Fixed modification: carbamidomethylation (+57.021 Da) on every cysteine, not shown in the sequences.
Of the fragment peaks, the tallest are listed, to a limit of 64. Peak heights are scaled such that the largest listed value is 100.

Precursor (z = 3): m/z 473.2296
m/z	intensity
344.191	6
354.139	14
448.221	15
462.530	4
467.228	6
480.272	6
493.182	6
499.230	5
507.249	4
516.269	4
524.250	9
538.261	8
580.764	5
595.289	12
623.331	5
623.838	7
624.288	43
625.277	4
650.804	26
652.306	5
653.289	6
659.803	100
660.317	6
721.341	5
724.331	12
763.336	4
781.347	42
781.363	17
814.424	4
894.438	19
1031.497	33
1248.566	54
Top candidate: VASEHLGEFSGER
Assignment confidence: 0.99
Mods: none
Bond coverage: 9 of 12
Observed mass: 1416.667 Da
Order not shown by the fragments: S10-R13
Peak labels: 448.221 is y4; 467.228 is parent-H2O^3+; 507.249 is y9-H2O^2+; 524.250 is b5; 580.764 is y10^2+; 595.289 is y5; 624.288 is y11^2+; 650.804 is y12-H2O^2+; 659.803 is y12^2+; 724.331 is y6; 763.336 is y7-H2O; 781.347 is y7; 894.438 is y8; 1031.497 is y9

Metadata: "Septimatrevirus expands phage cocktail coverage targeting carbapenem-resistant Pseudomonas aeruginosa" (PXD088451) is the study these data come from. Proteins extracted in SDT buffer at 95°C, FASP digestion with trypsin, peptides extracted with formic acid/acetonitrile into PEG-preloaded vials; nanoLC (RSLC, 2-column, 108 min) DDA on timsTOF HT. The peptides come from proteins digested with trypsin. Analysis was carried out on timsTOF HT.